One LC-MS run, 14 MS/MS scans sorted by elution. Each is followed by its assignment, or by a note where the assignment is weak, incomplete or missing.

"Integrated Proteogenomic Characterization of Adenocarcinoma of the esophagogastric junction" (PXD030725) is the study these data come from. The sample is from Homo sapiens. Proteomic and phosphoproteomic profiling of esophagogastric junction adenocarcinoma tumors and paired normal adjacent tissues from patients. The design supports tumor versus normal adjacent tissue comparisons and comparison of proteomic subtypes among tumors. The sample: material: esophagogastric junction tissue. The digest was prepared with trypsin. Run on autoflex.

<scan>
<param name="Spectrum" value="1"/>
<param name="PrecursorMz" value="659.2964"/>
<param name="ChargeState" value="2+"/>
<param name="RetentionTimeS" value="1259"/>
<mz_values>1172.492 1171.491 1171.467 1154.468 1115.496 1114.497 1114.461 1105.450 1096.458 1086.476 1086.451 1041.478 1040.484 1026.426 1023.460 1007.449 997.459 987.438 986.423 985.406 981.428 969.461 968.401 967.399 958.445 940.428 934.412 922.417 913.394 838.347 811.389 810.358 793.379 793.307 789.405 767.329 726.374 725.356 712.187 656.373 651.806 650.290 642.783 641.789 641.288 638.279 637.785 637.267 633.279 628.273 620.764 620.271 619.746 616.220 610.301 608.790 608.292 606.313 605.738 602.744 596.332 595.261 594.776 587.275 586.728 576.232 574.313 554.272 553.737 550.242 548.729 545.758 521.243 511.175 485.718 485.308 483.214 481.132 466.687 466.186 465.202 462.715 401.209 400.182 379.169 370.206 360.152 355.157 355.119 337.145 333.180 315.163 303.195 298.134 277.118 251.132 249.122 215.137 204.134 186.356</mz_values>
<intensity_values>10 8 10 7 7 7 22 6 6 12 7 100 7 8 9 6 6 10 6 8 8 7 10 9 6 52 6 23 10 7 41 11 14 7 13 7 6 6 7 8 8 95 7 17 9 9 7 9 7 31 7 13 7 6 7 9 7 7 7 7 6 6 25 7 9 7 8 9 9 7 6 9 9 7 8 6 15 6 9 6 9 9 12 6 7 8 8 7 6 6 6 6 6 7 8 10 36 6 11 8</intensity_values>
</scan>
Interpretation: EFTESQLQEGK with a sodium ion in place of a proton (+21.982 Da) (unlocalised)
Estimated confidence: probable, 90%
Next best: -
Marked peaks: [(204.134, "y2"), (249.122, "a2"), (277.118, "b2"), (315.163, "y3-H2O"), (333.180, "y3"), (360.152, "b3-H2O"), (370.206, "int. QLQ"), (511.175, "b4-H2O"), (521.243, "y9²⁺"), (574.313, "y5"), (594.776, "y10²⁺"), (616.220, "b5"), (650.290, "precursor-H2O²⁺"), (789.405, "y7"), (922.417, "y8-H2O"), (940.428, "y8"), (967.399, "b8-H2O"), (968.401, "b8-NH3"), (985.406, "b8"), (1023.460, "y9-H2O"), (1041.478, "y9"), (1096.458, "b9-H2O"), (1114.461, "b9"), (1154.468, "b10-NH3"), (1171.491, "b10"), (1172.492, "b10 M+1")]

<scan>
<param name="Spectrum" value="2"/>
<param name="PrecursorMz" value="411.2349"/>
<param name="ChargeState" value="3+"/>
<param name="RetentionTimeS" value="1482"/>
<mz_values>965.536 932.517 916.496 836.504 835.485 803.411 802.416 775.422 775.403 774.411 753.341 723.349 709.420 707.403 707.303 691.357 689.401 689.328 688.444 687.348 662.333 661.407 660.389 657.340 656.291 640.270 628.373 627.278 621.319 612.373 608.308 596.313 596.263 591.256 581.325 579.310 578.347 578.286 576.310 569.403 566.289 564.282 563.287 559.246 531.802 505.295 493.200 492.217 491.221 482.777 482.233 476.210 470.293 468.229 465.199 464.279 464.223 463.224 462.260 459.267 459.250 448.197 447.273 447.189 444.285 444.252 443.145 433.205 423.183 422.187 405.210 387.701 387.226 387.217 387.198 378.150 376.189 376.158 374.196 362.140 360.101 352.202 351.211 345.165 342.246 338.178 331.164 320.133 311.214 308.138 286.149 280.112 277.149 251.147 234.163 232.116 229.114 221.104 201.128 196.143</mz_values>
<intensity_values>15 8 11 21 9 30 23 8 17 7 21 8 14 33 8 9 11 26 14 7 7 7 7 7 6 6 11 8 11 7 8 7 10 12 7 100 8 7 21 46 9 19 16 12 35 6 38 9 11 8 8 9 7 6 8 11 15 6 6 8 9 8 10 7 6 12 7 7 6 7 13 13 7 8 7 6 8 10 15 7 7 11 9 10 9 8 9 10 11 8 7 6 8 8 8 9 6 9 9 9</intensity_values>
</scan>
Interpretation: unknown

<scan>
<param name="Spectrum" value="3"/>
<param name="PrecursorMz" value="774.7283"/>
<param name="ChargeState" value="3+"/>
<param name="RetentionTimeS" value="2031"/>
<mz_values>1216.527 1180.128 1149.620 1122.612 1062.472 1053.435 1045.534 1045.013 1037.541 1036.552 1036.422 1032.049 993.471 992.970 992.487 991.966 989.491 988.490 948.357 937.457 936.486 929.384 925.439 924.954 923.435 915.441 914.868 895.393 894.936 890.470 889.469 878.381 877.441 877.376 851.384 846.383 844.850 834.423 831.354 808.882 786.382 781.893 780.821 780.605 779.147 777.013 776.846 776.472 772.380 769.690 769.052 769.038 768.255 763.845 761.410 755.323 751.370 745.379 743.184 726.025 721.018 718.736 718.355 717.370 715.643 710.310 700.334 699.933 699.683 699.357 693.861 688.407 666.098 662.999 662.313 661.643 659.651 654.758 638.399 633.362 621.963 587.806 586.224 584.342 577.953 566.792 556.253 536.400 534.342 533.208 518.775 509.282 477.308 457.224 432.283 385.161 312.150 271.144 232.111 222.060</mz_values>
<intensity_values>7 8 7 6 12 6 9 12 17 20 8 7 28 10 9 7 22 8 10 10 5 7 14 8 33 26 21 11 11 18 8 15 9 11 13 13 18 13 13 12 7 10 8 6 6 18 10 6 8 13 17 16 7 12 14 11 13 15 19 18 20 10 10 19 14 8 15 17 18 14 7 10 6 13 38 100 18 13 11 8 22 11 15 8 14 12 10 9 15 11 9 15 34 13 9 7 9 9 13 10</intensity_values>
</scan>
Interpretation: LLIHGTADDNVHFQQSAQISK
Estimated confidence: secure, 99%
Next best: -
Matched intensity: 20% | Termini: one end was not made by the enzyme | Order not shown by the fragments: T6-A7, N10-H12, S16-Q18, S20-K21
Marked peaks: [(518.775, "y9²⁺"), (534.342, "b5"), (566.792, "b11-NH3²⁺"), (633.362, "y6"), (688.407, "b7-H2O"), (693.861, "y12²⁺"), (717.370, "b13²⁺"), (751.370, "y13²⁺"), (761.410, "y7"), (769.052, "precursor-NH3³⁺"), (772.380, "b14-H2O²⁺"), (808.882, "y14²⁺"), (889.469, "y8"), (894.936, "y16²⁺"), (915.441, "b17-H2O²⁺"), (923.435, "y17²⁺"), (936.486, "b9"), (988.490, "b18²⁺"), (991.966, "y18²⁺"), (1036.552, "y9"), (1045.013, "b19²⁺")]

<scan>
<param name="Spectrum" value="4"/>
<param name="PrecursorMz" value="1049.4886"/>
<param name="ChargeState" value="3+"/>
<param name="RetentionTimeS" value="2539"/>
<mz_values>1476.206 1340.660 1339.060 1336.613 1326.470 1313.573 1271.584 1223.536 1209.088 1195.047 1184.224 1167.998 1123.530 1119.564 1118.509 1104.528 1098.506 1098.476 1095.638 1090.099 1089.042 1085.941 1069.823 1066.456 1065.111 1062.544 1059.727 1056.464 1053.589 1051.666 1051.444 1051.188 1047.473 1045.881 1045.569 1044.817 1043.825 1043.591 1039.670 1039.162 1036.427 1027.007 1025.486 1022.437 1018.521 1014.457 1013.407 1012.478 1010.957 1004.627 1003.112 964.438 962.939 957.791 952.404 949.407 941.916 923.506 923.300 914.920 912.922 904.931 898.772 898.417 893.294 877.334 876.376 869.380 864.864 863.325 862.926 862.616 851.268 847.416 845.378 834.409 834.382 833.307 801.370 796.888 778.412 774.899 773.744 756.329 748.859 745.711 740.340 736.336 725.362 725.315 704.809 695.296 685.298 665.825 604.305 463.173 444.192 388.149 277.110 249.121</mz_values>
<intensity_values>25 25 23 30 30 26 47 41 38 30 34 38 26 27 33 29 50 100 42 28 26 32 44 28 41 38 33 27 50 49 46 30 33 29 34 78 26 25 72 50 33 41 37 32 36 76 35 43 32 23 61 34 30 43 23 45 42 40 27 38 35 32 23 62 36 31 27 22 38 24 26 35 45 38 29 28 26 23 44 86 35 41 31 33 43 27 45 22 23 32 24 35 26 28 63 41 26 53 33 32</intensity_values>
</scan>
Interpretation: FEGEPATHTQPGVQLQSN[Deamidated]TYDLQESNVR
Estimated confidence: outside chance, 15%
Next best: FEGEPATHTQPGVQLQ[Deamidated]SNTYDLQESNVR, outside chance, 15%; FEGEPATHTQPGVQLQSNTYDLQESNVR as its M+1 isotope, outside chance, 5%
Marked peaks for the first candidate: [(249.121, "a2"), (463.173, "b4"), (604.305, "y5"), (704.809, "y12-H2O²⁺"), (740.340, "b14²⁺"), (796.888, "b15²⁺"), (834.409, "y14²⁺"), (869.380, "b8"), (898.417, "y15²⁺"), (952.404, "b9-H2O"), (1012.478, "b19²⁺"), (1043.825, "precursor-NH3³⁺"), (1089.042, "y19²⁺"), (1098.476, "b10"), (1123.530, "y9"), (1336.613, "b24²⁺")]

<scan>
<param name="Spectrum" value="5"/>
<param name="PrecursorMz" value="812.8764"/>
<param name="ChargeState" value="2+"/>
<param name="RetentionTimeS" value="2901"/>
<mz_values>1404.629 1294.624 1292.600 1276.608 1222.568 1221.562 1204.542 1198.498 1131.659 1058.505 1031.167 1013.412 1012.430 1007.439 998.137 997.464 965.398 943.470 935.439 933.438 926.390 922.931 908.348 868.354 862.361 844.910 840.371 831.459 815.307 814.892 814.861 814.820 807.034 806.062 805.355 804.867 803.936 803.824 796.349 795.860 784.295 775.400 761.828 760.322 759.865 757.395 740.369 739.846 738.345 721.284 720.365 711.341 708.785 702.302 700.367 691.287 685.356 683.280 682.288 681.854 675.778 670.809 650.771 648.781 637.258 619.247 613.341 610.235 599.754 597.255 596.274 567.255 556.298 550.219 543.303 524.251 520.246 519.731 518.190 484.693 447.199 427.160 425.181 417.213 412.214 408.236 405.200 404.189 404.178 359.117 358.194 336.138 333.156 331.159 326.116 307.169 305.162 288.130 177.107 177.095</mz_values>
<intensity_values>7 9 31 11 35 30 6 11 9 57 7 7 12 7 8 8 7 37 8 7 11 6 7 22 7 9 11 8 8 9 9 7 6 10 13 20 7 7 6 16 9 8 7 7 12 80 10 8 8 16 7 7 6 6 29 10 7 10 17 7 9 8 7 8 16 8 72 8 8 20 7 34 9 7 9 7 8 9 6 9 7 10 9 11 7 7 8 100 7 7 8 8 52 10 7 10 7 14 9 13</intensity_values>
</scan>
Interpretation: [Carbamidomethyl]-FQAYDWGSPVQNR
Estimated confidence: favoured, 75%
Next best: -
Marked peaks: [(305.162, "a2"), (333.156, "b2"), (404.189, "b3"), (417.213, "y3"), (550.219, "b4-NH3"), (567.255, "b4"), (613.341, "y5"), (682.288, "b5"), (700.367, "y6"), (740.369, "y7-NH3"), (757.395, "y7"), (840.371, "a6"), (868.354, "b6"), (908.348, "b7-NH3"), (943.470, "y8"), (1012.430, "b8"), (1058.505, "y9"), (1204.542, "y10-NH3"), (1221.562, "y10"), (1222.568, "y10 M+1"), (1292.600, "y11")]

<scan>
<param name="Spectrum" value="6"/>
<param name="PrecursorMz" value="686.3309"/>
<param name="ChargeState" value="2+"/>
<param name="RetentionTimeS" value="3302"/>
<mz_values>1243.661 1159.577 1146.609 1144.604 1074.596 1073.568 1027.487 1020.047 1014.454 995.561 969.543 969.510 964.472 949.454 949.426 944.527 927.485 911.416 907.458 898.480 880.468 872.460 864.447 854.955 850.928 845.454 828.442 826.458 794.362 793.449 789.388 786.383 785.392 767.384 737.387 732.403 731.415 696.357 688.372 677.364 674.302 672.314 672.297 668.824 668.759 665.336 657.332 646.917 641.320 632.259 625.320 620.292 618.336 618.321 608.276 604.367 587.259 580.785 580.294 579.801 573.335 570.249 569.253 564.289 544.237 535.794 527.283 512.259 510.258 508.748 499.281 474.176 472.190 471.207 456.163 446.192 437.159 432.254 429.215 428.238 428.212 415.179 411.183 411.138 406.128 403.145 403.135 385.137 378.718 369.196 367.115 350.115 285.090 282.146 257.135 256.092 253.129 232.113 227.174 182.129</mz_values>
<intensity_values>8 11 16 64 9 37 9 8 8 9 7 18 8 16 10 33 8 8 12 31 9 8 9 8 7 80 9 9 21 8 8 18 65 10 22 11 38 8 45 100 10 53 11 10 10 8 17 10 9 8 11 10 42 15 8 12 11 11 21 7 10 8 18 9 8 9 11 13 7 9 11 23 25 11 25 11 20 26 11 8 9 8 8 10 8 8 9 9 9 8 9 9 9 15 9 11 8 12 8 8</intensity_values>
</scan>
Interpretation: EGDTAILSLGHGAM
Estimated confidence: secure, 99%
Next best: -
Matched intensity: 21% | Termini: one end was not made by the enzyme | Order not shown by the fragments: E1-D3, S8-L9, H11-M14
Marked peaks: [(385.137, "b4-H2O"), (403.145, "b4"), (415.179, "y4"), (456.163, "b5-H2O"), (472.190, "y5"), (474.176, "b5"), (535.794, "y11²⁺"), (569.253, "b6-H2O"), (587.259, "b6"), (672.314, "y7"), (767.384, "y8-H2O"), (785.392, "y8"), (880.468, "y9-H2O"), (898.480, "y9"), (969.510, "y10")]

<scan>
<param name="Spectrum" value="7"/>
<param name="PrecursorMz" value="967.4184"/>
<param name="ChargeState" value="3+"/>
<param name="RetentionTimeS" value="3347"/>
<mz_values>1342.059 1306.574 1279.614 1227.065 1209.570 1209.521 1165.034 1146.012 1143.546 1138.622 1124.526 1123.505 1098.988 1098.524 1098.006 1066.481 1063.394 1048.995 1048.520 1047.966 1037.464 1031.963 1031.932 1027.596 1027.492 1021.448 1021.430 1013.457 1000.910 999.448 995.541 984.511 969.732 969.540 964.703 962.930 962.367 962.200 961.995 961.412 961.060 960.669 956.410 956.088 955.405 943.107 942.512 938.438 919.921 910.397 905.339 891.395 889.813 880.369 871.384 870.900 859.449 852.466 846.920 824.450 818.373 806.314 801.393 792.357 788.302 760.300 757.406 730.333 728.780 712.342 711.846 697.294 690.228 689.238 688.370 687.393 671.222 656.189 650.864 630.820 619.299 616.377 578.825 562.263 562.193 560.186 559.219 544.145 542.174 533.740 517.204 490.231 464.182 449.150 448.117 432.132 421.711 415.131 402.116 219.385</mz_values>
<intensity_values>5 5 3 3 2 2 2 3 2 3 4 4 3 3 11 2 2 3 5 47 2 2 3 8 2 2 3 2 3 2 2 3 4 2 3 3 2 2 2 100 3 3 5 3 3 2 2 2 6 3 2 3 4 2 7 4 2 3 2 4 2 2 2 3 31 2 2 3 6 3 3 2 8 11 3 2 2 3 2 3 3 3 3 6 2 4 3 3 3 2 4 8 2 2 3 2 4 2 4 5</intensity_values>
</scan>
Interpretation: W[Oxidation]SC[Carbamidomethyl]QEVPC[Carbamidomethyl]PGTC[Carbamidomethyl]SVLGGAHFSTFDGK
Estimated confidence: uncertain, 40%
Next best: -
Marked peaks: [(432.132, "b3-H2O"), (517.204, "int. C[Carbamidomethyl]QEV"), (560.186, "b4-H2O"), (562.263, "y11²⁺"), (689.238, "b5-H2O"), (690.228, "b5-NH3"), (711.846, "y14²⁺"), (712.342, "y14²⁺ M+1"), (788.302, "b6-H2O"), (801.393, "y7"), (806.314, "b6"), (870.900, "y17²⁺"), (938.438, "y8"), (961.412, "precursor-H2O³⁺"), (999.448, "y19²⁺"), (1047.966, "y20²⁺"), (1063.394, "b8"), (1066.481, "y10"), (1123.505, "y11"), (1209.521, "b22-NH3²⁺")]

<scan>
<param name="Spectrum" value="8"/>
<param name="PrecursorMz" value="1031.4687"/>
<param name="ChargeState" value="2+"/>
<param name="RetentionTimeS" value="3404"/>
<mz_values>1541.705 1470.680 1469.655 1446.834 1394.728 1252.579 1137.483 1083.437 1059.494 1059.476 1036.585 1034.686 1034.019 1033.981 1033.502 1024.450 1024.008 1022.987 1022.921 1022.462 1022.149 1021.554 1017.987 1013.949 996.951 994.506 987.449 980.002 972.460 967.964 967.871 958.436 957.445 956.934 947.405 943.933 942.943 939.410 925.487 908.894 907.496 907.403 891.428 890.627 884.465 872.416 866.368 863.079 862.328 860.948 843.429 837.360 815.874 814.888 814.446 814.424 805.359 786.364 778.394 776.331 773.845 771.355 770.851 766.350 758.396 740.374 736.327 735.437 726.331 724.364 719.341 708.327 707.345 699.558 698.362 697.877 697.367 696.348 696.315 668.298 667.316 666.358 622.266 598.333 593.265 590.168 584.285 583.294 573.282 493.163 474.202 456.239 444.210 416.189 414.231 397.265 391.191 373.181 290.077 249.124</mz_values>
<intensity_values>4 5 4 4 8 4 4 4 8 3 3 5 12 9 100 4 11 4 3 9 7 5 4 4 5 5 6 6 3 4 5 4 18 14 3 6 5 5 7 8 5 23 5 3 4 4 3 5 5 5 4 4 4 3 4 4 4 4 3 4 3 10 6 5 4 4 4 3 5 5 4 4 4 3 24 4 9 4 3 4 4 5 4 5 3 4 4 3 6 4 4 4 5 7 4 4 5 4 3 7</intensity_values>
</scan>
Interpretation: C[Carbamidomethyl]ELAFLHTSHC[Carbamidomethyl]LASGEVM
Estimated confidence: secure, 98%
Next best: -
Matched intensity: 17% | Termini: one end was not made by the enzyme | Order not shown by the fragments: C1-E2, L3-A4, F5-T8, C11-L12, S14-E16
Marked peaks: [(249.124, "y2"), (290.077, "b2"), (474.202, "b4"), (593.265, "y6"), (726.331, "b12-H2O²⁺"), (770.851, "b13²⁺"), (771.355, "b13²⁺ M+1"), (805.359, "b14-H2O²⁺"), (866.368, "y8"), (907.403, "b16²⁺"), (956.934, "b17²⁺"), (972.460, "b8"), (1022.462, "precursor-H2O²⁺"), (1059.494, "b9"), (1469.655, "b12")]

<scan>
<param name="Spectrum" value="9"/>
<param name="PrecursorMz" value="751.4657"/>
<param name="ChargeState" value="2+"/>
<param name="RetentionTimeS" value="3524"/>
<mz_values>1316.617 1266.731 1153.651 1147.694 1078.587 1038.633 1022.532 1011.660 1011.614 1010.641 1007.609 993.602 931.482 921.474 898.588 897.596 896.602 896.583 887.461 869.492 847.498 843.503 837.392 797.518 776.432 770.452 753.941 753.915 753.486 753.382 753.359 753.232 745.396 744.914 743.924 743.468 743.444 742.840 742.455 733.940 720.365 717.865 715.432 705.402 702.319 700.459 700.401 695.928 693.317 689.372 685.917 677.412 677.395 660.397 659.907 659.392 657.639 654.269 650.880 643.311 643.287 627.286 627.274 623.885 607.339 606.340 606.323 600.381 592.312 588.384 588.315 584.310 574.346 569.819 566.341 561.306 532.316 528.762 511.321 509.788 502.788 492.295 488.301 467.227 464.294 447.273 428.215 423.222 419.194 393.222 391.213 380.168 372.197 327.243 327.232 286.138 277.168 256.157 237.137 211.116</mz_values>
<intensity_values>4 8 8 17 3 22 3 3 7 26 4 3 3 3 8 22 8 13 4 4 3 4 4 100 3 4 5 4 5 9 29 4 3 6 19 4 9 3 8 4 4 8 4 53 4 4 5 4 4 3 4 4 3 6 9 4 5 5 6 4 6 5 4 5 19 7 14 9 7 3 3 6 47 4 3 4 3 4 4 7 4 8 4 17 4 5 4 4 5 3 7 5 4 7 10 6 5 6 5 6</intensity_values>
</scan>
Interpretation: IAAVHNVPLSVLIR
Estimated confidence: secure, 99%
Next best: -
Matched intensity: 38% | Order not shown by the fragments: I1-A2, L9-R14
Marked peaks: [(393.222, "b8-NH3²⁺"), (464.294, "a5"), (492.295, "b5"), (574.346, "y10²⁺"), (588.315, "b6-H2O"), (606.340, "b6"), (623.885, "y11²⁺"), (650.880, "y12-NH3²⁺"), (659.392, "y12²⁺"), (677.412, "a7"), (685.917, "y13-H2O²⁺"), (700.459, "y6"), (705.402, "b7"), (742.455, "precursor-H2O²⁺"), (797.518, "y7"), (896.583, "y8"), (993.602, "y9-NH3"), (1010.641, "y9"), (1147.694, "y10")]

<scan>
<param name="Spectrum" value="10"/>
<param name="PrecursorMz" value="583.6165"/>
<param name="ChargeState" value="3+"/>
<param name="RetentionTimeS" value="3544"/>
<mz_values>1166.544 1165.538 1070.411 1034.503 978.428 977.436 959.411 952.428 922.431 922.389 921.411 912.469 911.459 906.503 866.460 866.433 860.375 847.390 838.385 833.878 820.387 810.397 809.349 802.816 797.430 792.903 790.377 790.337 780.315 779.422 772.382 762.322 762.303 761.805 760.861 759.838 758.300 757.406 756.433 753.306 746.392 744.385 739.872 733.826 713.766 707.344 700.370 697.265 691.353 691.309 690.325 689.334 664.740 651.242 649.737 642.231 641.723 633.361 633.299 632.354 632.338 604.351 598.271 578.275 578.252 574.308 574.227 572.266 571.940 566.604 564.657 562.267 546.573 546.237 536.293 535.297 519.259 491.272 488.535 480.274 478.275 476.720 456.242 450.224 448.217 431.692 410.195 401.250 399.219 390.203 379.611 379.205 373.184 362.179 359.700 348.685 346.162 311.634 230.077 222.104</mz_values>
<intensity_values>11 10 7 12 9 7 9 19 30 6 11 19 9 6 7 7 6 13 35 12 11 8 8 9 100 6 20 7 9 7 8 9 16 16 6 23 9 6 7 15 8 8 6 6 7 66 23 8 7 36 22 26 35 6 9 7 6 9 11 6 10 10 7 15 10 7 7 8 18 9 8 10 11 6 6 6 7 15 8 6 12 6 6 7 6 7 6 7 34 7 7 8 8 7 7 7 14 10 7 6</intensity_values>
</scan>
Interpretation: QHIVNDMNPGNLHLF
Estimated confidence: probable, 85%
Next best: -
Matched intensity: 32% | Termini: one end was not made by the enzyme | Order not shown by the fragments: Q1-I3, N5-D6, G10-F15
Marked peaks: [(362.179, "b3-NH3"), (379.205, "b3"), (399.219, "y7²⁺"), (456.242, "y8²⁺"), (476.720, "b8²⁺"), (478.275, "b4"), (574.308, "b5-H2O"), (689.334, "b6-H2O"), (690.325, "b6-NH3"), (700.370, "y6"), (707.344, "b6"), (797.430, "y7"), (820.387, "b7-H2O"), (838.385, "b7"), (911.459, "y8"), (952.428, "b8")]

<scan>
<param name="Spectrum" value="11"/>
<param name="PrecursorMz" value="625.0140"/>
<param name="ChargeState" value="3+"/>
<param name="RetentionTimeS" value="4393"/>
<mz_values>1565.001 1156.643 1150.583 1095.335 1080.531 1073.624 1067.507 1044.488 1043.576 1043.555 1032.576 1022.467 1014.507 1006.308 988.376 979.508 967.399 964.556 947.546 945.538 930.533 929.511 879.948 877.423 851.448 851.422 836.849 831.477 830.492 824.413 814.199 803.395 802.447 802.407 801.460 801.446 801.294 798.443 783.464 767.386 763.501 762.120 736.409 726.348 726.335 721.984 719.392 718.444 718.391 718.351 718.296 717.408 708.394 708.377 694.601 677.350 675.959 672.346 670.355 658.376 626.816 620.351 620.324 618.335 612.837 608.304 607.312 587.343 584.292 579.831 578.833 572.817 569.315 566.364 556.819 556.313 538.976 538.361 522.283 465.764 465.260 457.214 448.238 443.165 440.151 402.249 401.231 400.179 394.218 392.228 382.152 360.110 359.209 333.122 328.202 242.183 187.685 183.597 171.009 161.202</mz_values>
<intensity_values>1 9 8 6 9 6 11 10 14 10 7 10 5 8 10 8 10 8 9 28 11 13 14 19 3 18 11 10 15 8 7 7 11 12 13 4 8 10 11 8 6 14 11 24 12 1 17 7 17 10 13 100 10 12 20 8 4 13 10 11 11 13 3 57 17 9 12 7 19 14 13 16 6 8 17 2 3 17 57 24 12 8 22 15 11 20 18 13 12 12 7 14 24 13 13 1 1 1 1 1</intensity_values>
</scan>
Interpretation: PLLHGSPVQNIVGILC[Carbamidomethyl]R
Estimated confidence: favoured, 70%
Next best: -
Marked peaks: [(359.209, "y6²⁺"), (392.228, "b8-H2O²⁺"), (401.231, "b8²⁺"), (448.238, "y3"), (465.260, "b9²⁺"), (522.283, "b10²⁺"), (578.833, "b11²⁺"), (618.335, "y5"), (717.408, "y6"), (783.464, "b8-H2O"), (801.460, "b8"), (830.492, "y7"), (929.511, "b9"), (1043.555, "b10"), (1156.643, "b11")]

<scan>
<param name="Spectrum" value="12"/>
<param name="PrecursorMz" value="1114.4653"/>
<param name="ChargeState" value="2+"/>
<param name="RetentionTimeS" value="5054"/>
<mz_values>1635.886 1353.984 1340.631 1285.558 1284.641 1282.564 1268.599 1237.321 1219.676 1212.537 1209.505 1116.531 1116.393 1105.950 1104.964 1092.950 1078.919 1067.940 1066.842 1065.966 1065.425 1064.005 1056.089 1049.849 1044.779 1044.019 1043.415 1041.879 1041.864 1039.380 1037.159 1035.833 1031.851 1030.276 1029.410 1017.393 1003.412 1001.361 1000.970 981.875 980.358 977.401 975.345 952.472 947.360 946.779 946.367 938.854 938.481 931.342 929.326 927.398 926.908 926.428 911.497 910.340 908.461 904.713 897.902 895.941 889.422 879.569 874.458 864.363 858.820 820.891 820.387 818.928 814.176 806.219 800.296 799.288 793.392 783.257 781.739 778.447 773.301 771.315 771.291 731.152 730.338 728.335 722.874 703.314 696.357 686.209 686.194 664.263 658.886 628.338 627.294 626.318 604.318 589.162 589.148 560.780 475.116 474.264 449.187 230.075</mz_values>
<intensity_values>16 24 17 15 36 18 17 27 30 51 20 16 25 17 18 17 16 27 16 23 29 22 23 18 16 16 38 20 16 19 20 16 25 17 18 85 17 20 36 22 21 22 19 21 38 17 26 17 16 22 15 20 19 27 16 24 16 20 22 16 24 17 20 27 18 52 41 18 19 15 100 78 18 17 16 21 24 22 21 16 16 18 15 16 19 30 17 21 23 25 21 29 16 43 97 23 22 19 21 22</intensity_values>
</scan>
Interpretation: no reliable match

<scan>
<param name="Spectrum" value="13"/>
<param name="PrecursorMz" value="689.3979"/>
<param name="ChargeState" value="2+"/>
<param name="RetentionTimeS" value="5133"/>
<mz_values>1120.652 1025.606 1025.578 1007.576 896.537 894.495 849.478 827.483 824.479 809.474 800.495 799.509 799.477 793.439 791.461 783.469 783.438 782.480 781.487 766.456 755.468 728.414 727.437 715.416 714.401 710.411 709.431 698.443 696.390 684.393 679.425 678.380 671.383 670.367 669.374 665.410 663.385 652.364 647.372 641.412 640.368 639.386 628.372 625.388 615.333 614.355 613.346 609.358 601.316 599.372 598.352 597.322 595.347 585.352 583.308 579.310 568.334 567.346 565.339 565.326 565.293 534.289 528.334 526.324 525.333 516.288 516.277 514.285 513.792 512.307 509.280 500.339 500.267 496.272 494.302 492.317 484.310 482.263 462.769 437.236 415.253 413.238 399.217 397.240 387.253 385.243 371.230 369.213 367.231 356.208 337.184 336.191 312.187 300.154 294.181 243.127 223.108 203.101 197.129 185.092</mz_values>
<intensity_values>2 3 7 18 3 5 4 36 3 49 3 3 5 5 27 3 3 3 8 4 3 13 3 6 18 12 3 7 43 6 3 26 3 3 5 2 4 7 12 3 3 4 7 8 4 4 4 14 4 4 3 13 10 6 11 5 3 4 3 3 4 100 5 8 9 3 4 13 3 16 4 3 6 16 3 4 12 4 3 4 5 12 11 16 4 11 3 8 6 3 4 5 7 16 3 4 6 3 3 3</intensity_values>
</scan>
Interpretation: no reliable match

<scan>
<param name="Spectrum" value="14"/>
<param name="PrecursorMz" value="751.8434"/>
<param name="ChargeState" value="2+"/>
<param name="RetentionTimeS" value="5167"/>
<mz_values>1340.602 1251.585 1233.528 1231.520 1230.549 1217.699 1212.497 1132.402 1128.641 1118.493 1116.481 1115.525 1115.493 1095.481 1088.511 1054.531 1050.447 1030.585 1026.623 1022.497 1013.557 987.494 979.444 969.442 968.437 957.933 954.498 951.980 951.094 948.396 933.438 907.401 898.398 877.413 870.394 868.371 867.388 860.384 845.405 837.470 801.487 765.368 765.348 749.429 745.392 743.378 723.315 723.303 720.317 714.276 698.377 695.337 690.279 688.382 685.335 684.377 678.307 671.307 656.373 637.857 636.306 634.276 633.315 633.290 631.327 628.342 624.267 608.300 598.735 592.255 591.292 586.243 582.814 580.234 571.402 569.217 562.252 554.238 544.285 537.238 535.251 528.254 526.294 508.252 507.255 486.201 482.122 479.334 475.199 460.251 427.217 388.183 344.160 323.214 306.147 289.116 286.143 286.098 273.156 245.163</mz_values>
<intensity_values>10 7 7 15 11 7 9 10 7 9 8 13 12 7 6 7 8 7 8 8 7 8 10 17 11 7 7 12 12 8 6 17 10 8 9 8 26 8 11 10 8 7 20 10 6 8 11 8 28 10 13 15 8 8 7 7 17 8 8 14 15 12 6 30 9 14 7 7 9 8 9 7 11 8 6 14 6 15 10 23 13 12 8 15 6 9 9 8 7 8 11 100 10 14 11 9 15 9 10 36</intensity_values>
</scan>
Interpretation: [Delta:H(2)C(2)]-VFDFTFSPEEMK
Estimated confidence: probable, 90%
Next best: -
Matched intensity: 29% | Order not shown by the fragments: V1-F2, P8-K12
Marked peaks: [(245.163, "a2"), (273.156, "b2"), (388.183, "b3"), (507.255, "a4"), (535.251, "b4"), (608.300, "a5"), (633.290, "y5"), (636.306, "b5"), (720.317, "y6"), (765.368, "b6-H2O"), (867.388, "y7"), (870.394, "b7"), (968.437, "y8"), (1115.493, "y9"), (1212.497, "y10-H2O"), (1230.549, "y10")]